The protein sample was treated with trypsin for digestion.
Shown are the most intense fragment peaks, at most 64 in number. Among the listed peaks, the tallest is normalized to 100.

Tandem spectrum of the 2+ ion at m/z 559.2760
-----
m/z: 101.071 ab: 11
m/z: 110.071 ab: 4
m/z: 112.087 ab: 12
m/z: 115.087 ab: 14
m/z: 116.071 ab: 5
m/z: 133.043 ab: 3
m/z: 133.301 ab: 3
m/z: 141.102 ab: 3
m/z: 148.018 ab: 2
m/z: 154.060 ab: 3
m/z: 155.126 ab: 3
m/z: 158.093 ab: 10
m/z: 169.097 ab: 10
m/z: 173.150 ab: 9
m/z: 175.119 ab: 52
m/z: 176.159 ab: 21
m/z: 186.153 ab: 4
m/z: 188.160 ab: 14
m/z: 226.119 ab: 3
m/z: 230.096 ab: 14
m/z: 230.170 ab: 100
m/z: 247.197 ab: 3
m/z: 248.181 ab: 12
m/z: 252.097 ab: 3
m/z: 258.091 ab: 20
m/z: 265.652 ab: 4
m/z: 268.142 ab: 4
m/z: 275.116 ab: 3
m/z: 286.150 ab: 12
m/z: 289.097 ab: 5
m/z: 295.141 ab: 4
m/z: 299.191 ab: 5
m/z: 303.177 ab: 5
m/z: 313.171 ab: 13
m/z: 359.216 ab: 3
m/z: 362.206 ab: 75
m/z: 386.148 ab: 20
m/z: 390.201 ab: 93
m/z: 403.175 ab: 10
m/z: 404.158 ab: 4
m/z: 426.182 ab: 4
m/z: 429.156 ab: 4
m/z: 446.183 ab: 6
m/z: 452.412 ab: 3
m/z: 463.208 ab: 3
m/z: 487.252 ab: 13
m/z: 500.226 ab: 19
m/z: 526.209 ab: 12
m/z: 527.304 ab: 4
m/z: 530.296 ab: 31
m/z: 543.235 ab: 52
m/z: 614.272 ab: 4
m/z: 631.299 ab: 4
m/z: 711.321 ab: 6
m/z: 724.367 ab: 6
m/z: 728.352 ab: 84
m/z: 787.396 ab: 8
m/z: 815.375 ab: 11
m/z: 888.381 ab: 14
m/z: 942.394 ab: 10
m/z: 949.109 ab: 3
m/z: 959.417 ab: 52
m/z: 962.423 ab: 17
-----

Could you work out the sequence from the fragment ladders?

The precursor has m/z 559.2760 and charge 2+, which gives a neutral mass of 1116.537 Da.

Reading from the C-terminal end, the y series starts at water plus a proton (19.018):
y1 175.119: +156.101 = R
y2 303.177: +128.058 = Q
y3 463.208: +160.031 = C(+57.02)
y5 631.299: +168.091 = perhaps A + P (order unknown)
y6 728.352: +97.053 = P
Last y ion to MH+: 389.19 = C(+57.02) with the terminal +229.16

Reading the b ions from the N-terminus, with a proton (1.007) as the start:
b1 390.201: +389.194 = C(+57.02) with the terminal +229.16
b2 487.252: +97.051 = P
b 815.375: +328.123 = an unassigned stretch
Between the last b ion and the whole peptide (MH+ - H2O): 284.16 = perhaps Q + R (order unknown)

What the steps support is [TMT6plex]-C[Carbamidomethyl]P<gap 168.091>C[Carbamidomethyl]QR; they leave the rest open.

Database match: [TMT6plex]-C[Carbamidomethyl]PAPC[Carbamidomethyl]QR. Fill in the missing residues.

168.091 = AP (calculated 168.090)
Its calculated mass is 1116.537 Da, and the precursor gives 1116.537.

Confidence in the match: 90%
Fragment ions: [(230.17, "whole tag"), (390.20, "b1"), (728.35, "y6"), (362.21, "a1"), (543.24, "y4-NH3"), (175.12, "y1"), (530.30, "a3"), (258.09, "internal PC[Carbamidomethyl]"), (386.15, "internal PC[Carbamidomethyl]Q"), (230.10, "internal PC[Carbamidomethyl]-CO"), (487.25, "b2"), (286.15, "y2-NH3"), (112.09, "imm. R-NH3"), (815.38, "b5"), (101.07, "imm. Q"), (158.09, "y1-NH3"), (169.10, "internal PA"), (711.32, "y6-NH3"), (446.18, "y3-NH3"), (303.18, "y2"), (289.10, "internal C[Carbamidomethyl]Q"), (614.27, "y5-NH3"), (631.30, "y5"), (426.18, "internal PAPC[Carbamidomethyl]"), (141.10, "internal PA-CO"), (133.04, "imm. C(cam)"), (463.21, "y3")]